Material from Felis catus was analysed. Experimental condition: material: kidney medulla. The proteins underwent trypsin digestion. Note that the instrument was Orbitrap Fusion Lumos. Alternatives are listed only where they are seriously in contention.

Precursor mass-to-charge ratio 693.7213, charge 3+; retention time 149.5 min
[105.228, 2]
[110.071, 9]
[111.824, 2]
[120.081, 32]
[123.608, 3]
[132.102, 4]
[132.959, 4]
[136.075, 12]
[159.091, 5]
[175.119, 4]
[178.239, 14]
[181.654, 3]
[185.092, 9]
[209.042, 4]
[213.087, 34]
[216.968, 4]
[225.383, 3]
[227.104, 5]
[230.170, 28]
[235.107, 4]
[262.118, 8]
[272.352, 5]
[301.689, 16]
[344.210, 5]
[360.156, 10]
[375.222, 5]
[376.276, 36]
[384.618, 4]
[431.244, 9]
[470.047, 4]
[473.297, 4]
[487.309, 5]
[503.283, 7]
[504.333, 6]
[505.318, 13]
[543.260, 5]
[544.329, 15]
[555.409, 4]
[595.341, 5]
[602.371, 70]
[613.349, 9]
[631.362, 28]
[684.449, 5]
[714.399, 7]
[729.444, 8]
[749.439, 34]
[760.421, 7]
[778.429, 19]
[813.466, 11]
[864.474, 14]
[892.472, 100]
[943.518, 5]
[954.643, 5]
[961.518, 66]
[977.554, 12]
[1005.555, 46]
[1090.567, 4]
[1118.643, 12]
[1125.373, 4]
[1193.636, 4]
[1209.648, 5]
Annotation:
ion	m/z
Imm-F	120.081
internal PD-28	185.092
internal PD	213.087
internal PE	227.104
tag ion	230.170
internal SF	235.107
internal FN	262.118
y3^2+	301.689
b1	344.210
internal PDF	360.156
y4^2+	375.222
y1	376.276
b2	431.244
y2-18	487.309
y2	505.318
b3	544.329
y3	602.371
b4-18	613.349
b4	631.362
y4	749.439
b5-18	760.421
b5	778.429
y5	864.474
b6	892.472
y6	961.518
b7	1005.555
b8	1118.643
Ranked matches:
  [TMT6plex]-NSLSFNLIPDFPEK[TMT6plex], probability 99%
PTMs: a TMT 6/10/11-plex tag on the N-terminus and a TMT 6/10/11-plex tag on K14
Calculated monoisotopic mass: 2078.1454 Da
Bond coverage: 13 of 13
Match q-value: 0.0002
Protein match: Cystatin kininogen-type domain-containing protein (KNG1, A0ABI7ZEX4)
Residues: 596-609
Organism: Felis catus
Order not fixed by the main ion series: none